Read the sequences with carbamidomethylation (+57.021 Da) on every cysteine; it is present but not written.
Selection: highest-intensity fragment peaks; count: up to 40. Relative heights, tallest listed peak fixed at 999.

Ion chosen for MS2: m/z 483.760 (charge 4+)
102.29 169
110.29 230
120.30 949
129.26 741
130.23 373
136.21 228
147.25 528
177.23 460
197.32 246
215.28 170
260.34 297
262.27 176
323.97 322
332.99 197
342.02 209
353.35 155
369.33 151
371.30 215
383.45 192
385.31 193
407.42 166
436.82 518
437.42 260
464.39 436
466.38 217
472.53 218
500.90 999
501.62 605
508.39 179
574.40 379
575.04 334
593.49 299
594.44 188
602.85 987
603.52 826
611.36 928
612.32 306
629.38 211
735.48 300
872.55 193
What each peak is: 147.25 [y1] | 260.34 [y2] | 407.42 [y3] | 508.39 [y4] | 735.48 [y6] | 872.55 [y7] | 436.82 [y7²⁺] | 472.53 [y8²⁺] | 500.90 [y9²⁺] | 574.40 [y10²⁺] | 383.45 [y10³⁺] | 602.85 [y11²⁺] | 371.30 [b3] | 629.38 [b5] | 129.26 [y1-H2O] | 353.35 [b3-H2O] | 611.36 [b5-H2O] | 102.29 [a1] | 215.28 [a2] | 110.29 [H immonium] | 120.30 [F immonium] | 612.32 [b5-H2O isotope]
ID: ELKEEVGFGAHNLTFLK (almost certain, 99%)
Modifications: none
Elemental formula: C89H138N22O26
Backbone bonds with an ion: 12 of 16
Measured neutral mass: 1931.011 Da
Residues the ladder does not order: E1-K3, N12-L13

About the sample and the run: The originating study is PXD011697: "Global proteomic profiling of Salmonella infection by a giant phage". Recorded for this sample: organism: Salmonella enterica serovar Typhimurium; material: cells; medium: M9CA medium with glucose. The digest was prepared with trypsin. Source instrument: Orbitrap Fusion Lumos. MS2 resolution: low (0.5 m/z tolerance).